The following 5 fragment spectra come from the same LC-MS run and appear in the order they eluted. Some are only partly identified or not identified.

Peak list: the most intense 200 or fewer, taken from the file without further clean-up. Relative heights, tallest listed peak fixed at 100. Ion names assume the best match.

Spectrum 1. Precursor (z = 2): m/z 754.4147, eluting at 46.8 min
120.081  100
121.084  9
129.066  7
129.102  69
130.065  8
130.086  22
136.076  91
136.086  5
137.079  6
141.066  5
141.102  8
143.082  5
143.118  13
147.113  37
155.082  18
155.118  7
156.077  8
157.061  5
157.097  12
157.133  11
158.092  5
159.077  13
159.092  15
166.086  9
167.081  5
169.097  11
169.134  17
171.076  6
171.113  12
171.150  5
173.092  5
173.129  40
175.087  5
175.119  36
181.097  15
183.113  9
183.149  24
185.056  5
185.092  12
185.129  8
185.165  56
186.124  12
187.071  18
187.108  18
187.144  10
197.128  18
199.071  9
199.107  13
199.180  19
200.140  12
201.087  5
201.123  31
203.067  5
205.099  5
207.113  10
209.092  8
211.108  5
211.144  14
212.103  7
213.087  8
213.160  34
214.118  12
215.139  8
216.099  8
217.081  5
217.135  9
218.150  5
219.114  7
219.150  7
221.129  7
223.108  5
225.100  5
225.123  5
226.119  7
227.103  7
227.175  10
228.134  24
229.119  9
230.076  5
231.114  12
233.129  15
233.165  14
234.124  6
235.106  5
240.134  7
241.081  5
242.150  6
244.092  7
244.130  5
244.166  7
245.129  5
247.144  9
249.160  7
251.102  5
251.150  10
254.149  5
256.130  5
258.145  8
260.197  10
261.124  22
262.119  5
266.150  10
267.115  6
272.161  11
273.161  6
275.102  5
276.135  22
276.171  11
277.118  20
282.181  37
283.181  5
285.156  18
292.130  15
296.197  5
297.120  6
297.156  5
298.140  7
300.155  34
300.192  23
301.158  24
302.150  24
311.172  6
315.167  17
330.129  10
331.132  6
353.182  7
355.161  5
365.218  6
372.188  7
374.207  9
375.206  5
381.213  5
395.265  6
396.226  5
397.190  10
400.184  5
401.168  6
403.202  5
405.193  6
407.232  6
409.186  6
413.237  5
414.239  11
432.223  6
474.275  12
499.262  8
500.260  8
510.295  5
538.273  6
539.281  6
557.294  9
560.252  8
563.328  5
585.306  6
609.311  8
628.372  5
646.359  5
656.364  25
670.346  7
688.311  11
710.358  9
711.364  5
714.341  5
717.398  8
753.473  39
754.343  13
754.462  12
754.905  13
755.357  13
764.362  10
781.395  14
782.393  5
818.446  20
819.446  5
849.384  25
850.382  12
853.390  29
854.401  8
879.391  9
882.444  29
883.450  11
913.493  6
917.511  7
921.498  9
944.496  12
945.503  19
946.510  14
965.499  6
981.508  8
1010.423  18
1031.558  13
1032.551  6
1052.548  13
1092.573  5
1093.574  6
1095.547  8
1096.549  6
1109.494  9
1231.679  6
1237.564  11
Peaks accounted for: 129.102 [y1-H2O]; 185.165 [a2]; 147.113 [y1]; 282.181 [b3-H2O]; 213.160 [b2]; 882.444 [y8]; 300.192 [b3]; 130.086 [y1-NH3]; 818.446 [y8-CH4SO]; 781.395 [y7]; 1031.558 [y10-CH4SO]; 474.275 [y4-CH4SO]; 883.450 [y8 iso1]; 260.197 [y2]; 764.362 [y7-NH3]; 710.358 [y6]; 374.207 [y3-NH3]; 981.508 [y9]; 1095.547 [y10]; 717.398 [y7-CH4SO]; 609.311 [y5]; 917.511 [y9-CH4SO]; 539.281 [y10-H2O 2+]; 538.273 [y4]; 395.265 [b4-H2O]; 1096.549 [y10 iso1]; 1231.679 [y12-CH4SO]; 646.359 [y6-CH4SO]; 510.295 [b5-NH3]; 819.446 [y8-CH4SO iso1]; 782.393 [y7 iso1]; 711.364 [y6 iso1]
ID: VLSINVTATAM[Oxidation]MIK
Estimated confidence: 0.65
Alternatives: VLSINVTATAMM[Oxidation]IK (0.30)

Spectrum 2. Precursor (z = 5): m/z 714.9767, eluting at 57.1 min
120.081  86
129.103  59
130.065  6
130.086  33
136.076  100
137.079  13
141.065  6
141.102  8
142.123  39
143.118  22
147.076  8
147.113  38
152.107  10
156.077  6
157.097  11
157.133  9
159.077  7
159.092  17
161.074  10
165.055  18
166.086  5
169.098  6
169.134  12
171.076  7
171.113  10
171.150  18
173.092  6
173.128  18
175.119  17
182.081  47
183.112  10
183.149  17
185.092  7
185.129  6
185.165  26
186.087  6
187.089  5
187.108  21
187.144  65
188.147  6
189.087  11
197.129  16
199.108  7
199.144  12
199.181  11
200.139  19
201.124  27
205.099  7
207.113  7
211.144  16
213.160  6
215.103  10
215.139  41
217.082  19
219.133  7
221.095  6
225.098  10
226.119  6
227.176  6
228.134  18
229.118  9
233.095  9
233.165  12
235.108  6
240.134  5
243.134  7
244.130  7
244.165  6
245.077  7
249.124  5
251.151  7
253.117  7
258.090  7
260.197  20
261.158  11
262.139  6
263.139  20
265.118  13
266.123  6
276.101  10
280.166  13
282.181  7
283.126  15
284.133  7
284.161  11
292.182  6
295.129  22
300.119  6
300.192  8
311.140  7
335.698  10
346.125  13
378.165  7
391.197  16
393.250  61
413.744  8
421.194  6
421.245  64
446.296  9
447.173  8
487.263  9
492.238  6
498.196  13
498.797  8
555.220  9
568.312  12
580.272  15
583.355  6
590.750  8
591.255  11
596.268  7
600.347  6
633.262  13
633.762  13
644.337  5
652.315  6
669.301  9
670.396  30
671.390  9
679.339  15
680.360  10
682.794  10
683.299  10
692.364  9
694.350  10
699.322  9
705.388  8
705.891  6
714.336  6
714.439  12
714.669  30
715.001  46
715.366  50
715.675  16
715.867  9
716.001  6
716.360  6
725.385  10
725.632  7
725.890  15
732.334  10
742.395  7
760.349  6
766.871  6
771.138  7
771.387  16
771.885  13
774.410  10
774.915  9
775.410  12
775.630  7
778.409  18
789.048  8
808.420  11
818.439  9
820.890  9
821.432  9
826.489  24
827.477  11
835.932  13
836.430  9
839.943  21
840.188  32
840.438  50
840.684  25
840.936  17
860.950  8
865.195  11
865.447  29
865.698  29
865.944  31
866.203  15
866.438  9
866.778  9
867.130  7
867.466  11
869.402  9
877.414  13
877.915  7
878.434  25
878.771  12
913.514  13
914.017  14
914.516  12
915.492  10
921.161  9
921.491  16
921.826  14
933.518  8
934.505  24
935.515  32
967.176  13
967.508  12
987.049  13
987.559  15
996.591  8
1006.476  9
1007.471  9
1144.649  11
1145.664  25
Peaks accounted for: 136.076 [Y immonium]; 120.081 [F immonium]; 187.144 [a2]; 129.103 [y1-H2O]; 215.139 [b2]; 147.113 [y1]; 130.086 [y1-NH3]; 670.396 [y6]; 826.489 [y8]; 260.197 [y2]; 228.134 [internal-GLG]; 921.491 [y25 3+ iso1]; 197.129 [b2-H2O]; 987.559 [y19 2+ iso1]; 921.826 [y25 3+ iso2]; 914.017 [y18 2+ iso1]; 137.079 [Y immonium iso1]; 346.125 [internal-SEE]; 913.514 [y18 2+]; 987.049 [y19 2+]; 914.516 [y18 2+ iso2]; 284.161 [b3-H2O]; 335.698 [y6 2+]; 446.296 [y4]; 921.161 [y25 3+]; 692.364 [y31 5+]; 447.173 [internal-TSEE]; 996.591 [y10]; 413.744 [y8 2+]; 498.797 [y10 2+]; 300.192 [internal-SVL]; 244.130 [internal-GVS]; 282.181 [internal-SVL-H2O]; 188.147 [a2 iso1]; 583.355 [y5]; 292.182 [y5 2+]; 226.119 [internal-GVS-H2O]
ID: ITSEELHYFVQNHFTSARMALVGLGVSHSVLK
Estimated confidence: 0.90
Monoisotopic mass: 3569.8453 Da
Share of listed intensity explained: 27%
Order taken from the database: S3-H7, Y8-H13, T15-V22, G23-L24, G25-V26, S29-V30

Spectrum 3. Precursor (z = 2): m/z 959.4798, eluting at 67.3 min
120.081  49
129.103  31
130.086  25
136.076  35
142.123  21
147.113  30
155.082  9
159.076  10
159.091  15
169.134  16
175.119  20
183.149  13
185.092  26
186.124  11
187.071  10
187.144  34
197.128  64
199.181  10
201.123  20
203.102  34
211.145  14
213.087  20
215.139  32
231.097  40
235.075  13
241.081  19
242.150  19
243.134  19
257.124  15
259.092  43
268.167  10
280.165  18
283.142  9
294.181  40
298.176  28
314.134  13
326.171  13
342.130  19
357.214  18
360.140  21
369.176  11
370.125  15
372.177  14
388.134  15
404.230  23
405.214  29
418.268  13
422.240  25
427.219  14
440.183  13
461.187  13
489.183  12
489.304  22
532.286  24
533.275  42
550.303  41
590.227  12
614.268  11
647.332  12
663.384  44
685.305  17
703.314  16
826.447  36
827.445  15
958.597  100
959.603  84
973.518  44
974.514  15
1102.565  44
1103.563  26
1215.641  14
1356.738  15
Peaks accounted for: 197.128 [b2-H2O]; 120.081 [F immonium]; 1102.565 [y8]; 973.518 [y7]; 663.384 [y5]; 259.092 [internal-EE]; 533.275 [y4-NH3]; 550.303 [y4]; 231.097 [internal-TE]; 294.181 [y2]; 826.447 [y6]; 136.076 [Y immonium]; 203.102 [internal-TT]; 187.144 [a2]; 215.139 [b2]; 129.103 [y1-H2O]; 147.113 [y1]; 405.214 [y3-NH3]; 298.176 [b3-H2O]; 1103.563 [y8 iso1]; 185.092 [internal-TT-H2O]; 130.086 [y1-NH3]; 422.240 [y3]; 532.286 [y4-H2O]; 404.230 [y3-H2O]; 360.140 [internal-TEE]; 213.087 [internal-TE-H2O]; 242.150 [internal-IQ]; 241.081 [internal-EE-H2O]; 342.130 [internal-TEE-H2O]; 243.134 [internal-EI]; 685.305 [b6-H2O]; 703.314 [b6]; 257.124 [internal-QQ]; 827.445 [y6 iso1]; 388.134 [internal-EEE]; 370.125 [internal-EEE-H2O]; 974.514 [y7 iso1]; 427.219 [b4-H2O]; 1215.641 [y9]; 372.177 [internal-EEI]; 440.183 [internal-EFY]; 461.187 [internal-TTEE]; 489.183 [internal-TEEE]
ID: ITTEEEIEFYIQQFK
Estimated confidence: 0.99
Monoisotopic mass: 1916.9408 Da
Share of listed intensity explained: 69%
Order taken from the database: I1-T2, T3-E6

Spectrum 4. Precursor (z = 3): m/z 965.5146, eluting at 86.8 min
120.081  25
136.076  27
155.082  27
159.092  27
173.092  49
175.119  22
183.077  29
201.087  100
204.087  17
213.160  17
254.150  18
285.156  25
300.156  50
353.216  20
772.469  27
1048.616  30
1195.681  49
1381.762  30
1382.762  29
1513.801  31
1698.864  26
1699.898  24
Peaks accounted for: 201.087 [b2]; 300.156 [b3]; 1195.681 [y10]; 173.092 [a2]; 1381.762 [y11]; 1048.616 [y9]; 1382.762 [y11 iso1]; 183.077 [b2-H2O]; 772.469 [y7]; 159.092 [W immonium]; 136.076 [Y immonium]; 285.156 [internal-LNG]; 120.081 [F immonium]; 175.119 [y1]; 213.160 [internal-VL]
ID: EAVLNGLVATEVWMWFYIGEIIGKR
Estimated confidence: 0.90
Monoisotopic mass: 2893.5201 Da
Share of listed intensity explained: 77%
Order taken from the database: E1-A2, L4-M14, Y17-I18, G19-K24

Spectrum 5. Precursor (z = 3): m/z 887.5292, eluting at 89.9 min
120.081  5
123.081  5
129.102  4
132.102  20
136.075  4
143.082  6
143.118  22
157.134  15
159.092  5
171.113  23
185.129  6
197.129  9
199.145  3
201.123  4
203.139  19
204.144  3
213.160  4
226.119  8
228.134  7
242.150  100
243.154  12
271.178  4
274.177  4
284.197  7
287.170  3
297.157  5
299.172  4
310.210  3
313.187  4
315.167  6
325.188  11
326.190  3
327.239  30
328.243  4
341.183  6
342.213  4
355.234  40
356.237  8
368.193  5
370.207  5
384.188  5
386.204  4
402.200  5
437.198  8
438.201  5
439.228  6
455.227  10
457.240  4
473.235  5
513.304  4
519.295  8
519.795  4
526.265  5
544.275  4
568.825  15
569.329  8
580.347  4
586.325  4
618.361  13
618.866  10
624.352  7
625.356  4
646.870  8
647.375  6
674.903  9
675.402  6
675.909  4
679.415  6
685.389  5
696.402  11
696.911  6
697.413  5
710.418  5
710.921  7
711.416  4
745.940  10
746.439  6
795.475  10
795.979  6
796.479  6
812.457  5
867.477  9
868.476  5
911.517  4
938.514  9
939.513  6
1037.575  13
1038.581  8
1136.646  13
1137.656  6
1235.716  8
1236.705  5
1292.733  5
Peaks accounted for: 242.150 [b3]; 355.234 [b4]; 327.239 [a4]; 171.113 [b2]; 143.118 [a2]; 132.102 [y1]; 203.139 [y2]; 243.154 [b3 iso1]; 325.188 [internal-PQV]; 356.237 [b4 iso1]; 284.197 [internal-VLA]; 624.352 [internal-PQVWL]; 228.134 [internal-GVA]; 315.167 [internal-SGVA]; 185.129 [y2-H2O]; 679.415 [b7]; 1292.733 [b13]; 159.092 [W immonium]; 328.243 [a4 iso1]; 580.347 [b6]; 625.356 [internal-PQVWL iso1]; 313.187 [internal-GLAA]; 299.172 [internal-GGLA]; 274.177 [y3]; 204.144 [y2 iso1]; 326.190 [internal-PQV iso1]
ID: GLAIPQVWLSGVAVVVLAVLSSGGLAAL
Estimated confidence: 0.90
Monoisotopic mass: 2659.5677 Da
Share of listed intensity explained: 45%
Order taken from the database: G1-L2, P5-Q6, W8-A13, V14-L25

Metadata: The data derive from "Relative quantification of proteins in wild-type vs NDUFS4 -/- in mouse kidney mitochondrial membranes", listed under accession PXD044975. Biological source: Mus musculus. Kidney mitochondrial membranes (20 µg) digested with trypsin in 0.5% deoxycholate for 48 h; deoxycholate removed by ethyl acetate extraction; nano C18 reverse-phase LC, 84 min gradient; Q Exactive Plus, HCD top-10 DDA, label-free. Recorded for this sample: material: kidney mitochondrial membranes; genotype: wild type; health: healthy; time: age 4-5 weeks. Protease for the digest: trypsin. Spectra were acquired by HCD fragmentation.